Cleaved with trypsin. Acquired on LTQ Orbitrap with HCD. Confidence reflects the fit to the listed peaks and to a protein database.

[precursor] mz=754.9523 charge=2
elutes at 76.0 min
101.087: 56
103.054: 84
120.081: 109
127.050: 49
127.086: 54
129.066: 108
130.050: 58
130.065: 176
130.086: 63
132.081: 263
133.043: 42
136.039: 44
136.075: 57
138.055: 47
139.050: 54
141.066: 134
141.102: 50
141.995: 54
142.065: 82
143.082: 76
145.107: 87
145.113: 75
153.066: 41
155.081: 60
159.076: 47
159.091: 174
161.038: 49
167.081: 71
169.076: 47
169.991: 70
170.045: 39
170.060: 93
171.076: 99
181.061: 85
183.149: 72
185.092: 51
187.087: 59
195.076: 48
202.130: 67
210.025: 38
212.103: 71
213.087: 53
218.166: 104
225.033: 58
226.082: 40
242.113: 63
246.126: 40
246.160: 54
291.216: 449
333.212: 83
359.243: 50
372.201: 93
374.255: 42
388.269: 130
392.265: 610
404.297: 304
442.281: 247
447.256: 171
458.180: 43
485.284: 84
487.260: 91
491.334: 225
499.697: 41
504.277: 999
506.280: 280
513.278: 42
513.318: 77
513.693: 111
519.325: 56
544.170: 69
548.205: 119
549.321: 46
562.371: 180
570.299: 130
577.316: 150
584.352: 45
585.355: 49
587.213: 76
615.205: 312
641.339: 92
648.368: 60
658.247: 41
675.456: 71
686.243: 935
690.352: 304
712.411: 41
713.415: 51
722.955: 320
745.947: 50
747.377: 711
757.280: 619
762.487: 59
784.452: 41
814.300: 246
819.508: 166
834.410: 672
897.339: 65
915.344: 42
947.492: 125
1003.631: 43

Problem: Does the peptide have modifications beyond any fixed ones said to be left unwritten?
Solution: Yes; an iTRAQ 4-plex tag on the N-terminus, oxidation on M3 and an iTRAQ 4-plex tag on K12.

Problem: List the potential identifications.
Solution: [iTRAQ4plex]-TLM[Oxidation]ALGSLAVTK[iTRAQ4plex]
Probability: 99%
Lower-ranked matches: -

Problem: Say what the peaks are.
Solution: [(218.166, "a1"), (246.160, "b1"), (291.216, "y1"), (359.243, "b2"), (374.255, "y2-H2O"), (392.265, "y2"), (442.281, "b3-CH4SO"), (491.334, "y3"), (506.280, "b3"), (513.318, "b4-CH4SO"), (549.321, "a4"), (562.371, "y4"), (577.316, "b4"), (675.456, "y5"), (722.955, "parent-CH4SO 2+"), (745.947, "parent-H2O 2+"), (762.487, "y6"), (819.508, "y7"), (1003.631, "y9")]

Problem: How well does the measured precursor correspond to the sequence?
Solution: The deviation from the calculated m/z of 754.9516 is +0.9 ppm.

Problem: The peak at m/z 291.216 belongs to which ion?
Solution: m/z 291.216: y1, the last residue (K), charge 1+.

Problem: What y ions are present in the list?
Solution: y1, y2, y3, y4, y5, y6, y7 and y9.